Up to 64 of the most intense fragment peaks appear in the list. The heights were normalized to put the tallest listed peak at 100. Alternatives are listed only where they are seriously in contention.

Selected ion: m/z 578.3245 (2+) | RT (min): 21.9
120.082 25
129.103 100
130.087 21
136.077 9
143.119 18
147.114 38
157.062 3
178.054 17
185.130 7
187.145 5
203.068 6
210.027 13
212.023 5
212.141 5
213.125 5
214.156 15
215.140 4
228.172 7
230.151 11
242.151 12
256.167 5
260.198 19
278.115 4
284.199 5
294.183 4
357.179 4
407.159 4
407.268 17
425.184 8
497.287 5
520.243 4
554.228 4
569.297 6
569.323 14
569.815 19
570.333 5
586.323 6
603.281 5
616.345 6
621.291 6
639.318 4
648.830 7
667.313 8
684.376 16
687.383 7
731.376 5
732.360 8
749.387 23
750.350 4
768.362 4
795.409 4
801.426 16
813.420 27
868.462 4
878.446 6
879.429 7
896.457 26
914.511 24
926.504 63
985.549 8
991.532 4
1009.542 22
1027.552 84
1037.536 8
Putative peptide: KTLENYFIK
Conf.: high
Other contenders: none found
Precursor error: +0.8 ppm
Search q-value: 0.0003
Measured neutral mass: 1154.634 Da
Stretches of unproven order: none
Assigned peaks: y1 at 147.114; y2 at 260.198; y3 at 407.268; y4 at 570.333; y5 at 684.376; y6 at 813.420; y7 at 926.504; y8 at 1027.552; b2 at 230.151; b5 at 586.323; b6 at 749.387; b7 at 896.457; b8 at 1009.542; y1-H2O at 129.103; y1-NH3 at 130.087; y6-H2O at 795.409; b2-H2O at 212.141; b2-NH3 at 213.125; b5-NH3 at 569.297; b6-H2O at 731.376; b6-NH3 at 732.360; b7-H2O at 878.446; b7-NH3 at 879.429; b8-H2O at 991.532; a7 at 868.462; prec-H2O^2 at 569.323; prec-NH3^2 at 569.815; int. TL-CO at 187.145; int. TL at 215.140; int. NY at 278.115; int. LEN at 357.179; int. ENY at 407.159; int. NYF at 425.184; int. LENY at 520.243; int. ENYF at 554.228; imm. F at 120.082; imm. Y at 136.077

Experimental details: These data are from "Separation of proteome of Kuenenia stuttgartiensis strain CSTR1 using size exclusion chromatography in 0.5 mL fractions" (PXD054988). The sample analysed here came from Candidatus Kuenenia stuttgartensis. Sample conditions: run type: fraction series; strain: CSTR1; material: cell extract; extract: size exclusion fraction F3 (0.5 mL); fraction: F3. enzyme=trypsin. Spectra were recorded on Orbitrap Fusion using HCD fragmentation.